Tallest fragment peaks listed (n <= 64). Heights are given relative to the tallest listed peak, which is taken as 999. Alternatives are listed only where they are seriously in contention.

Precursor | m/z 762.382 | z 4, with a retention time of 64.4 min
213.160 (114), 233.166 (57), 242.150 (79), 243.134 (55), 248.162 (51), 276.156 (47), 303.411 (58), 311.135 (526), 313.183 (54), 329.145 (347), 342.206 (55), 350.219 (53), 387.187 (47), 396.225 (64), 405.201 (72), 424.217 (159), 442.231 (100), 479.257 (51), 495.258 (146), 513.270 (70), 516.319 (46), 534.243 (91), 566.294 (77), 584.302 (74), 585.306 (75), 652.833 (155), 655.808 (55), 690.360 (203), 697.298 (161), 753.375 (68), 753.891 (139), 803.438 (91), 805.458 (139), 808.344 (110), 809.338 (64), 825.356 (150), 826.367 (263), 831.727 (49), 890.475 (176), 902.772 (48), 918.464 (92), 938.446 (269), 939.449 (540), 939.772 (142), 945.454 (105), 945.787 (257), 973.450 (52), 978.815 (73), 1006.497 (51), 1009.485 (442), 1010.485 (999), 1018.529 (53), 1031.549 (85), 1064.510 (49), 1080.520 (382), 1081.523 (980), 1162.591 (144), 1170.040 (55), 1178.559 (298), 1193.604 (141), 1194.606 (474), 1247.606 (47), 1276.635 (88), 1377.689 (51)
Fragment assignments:
y4	516.319
y5 +C[Propionamide]	690.360
y6 +L	803.438
y7 +S	890.475
y8 +Q	1018.529
y12	1377.689
y20^2+	1178.559
y21^3+ +H	831.727
y24^3+ +EIV	945.454
b2 +LV	213.160
b3 +E	342.206
y20-NH3^2+	1170.040
b18-NH3^2+	1006.497
y24^3+ 13C	945.787
Potential peptides: {"LVEIVHPSQEEDRHSNASQSLC[Propionamide]EIVR": "90%"}
Modified residues: propionamide on C22; Formula: C127H208N40O45S; Theoretical neutral mass: 3045.4938 Da; Explained intensity: 16%; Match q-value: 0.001

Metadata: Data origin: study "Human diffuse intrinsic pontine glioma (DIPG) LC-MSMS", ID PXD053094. Sample species: Homo sapiens. The sample: material: anti-Flag immunoprecipitate from whole-cell lysate; extract: Flag affinity pull-down, SDS-PAGE gel bands. Protease: trypsin. Tandem mass spectra were obtained on Q Exactive HF by means of HCD fragmentation.